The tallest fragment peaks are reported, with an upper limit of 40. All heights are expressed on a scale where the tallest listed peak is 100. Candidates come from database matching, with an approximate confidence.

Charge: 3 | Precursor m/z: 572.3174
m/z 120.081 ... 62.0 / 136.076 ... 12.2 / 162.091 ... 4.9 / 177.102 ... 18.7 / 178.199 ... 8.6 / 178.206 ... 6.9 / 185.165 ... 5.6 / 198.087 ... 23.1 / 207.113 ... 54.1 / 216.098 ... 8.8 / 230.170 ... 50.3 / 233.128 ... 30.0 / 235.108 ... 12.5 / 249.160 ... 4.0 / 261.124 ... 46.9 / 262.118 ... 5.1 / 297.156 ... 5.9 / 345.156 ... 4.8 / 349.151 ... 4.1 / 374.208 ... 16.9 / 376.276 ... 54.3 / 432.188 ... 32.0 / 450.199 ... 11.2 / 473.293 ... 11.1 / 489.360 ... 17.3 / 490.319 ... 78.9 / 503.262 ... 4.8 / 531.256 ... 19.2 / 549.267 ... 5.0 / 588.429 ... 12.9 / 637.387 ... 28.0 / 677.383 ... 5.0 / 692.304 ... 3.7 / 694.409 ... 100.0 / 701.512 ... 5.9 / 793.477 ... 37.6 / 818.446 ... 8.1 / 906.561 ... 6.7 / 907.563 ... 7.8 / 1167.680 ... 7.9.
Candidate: SFNTVPYIVGFNK[+229.1629] (prob. 0.99)
PTMs: a TMT 6/10/11-plex tag on K13
Precursor error: +0.6 ppm
Matched intensity: 85%
Organism: Mus musculus
Measured neutral mass: 1713.930 Da
Assigned peaks:
m/z 694.409: y4
m/z 490.319: y2
m/z 120.081: imm. F
m/z 376.276: y1
m/z 207.113: a2
m/z 230.170: cleaved tag
m/z 261.124: int(PY)
m/z 793.477: y5
m/z 432.188: b4-H2O
m/z 233.128: int(PY-CO)
m/z 637.387: y3
m/z 198.087: int(NT-H2O)
m/z 531.256: b5-H2O
m/z 374.208: int(PYI)
m/z 235.108: b2
m/z 136.076: imm. Y
m/z 450.199: b4
m/z 473.293: y2-NH3
m/z 216.098: int(NT)
m/z 906.561: y6
m/z 262.118: int(FN)
m/z 677.383: y4-NH3
m/z 549.267: b5
m/z 349.151: b3

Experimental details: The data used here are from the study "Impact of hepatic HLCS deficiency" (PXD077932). The sample under study is from Mus musculus. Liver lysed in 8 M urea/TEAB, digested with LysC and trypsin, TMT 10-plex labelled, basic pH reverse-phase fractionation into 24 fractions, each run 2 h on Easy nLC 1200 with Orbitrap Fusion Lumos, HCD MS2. Sample details: run type: fraction series; material: liver; genotype: Hlcs floxed; time: 24 h fasted; tmt mix: eGFP-injected control and iCre-injected Hlcs liver knockout; fraction: 9. Digestion enzyme: trypsin. Acquired on Orbitrap Fusion Lumos with HCD.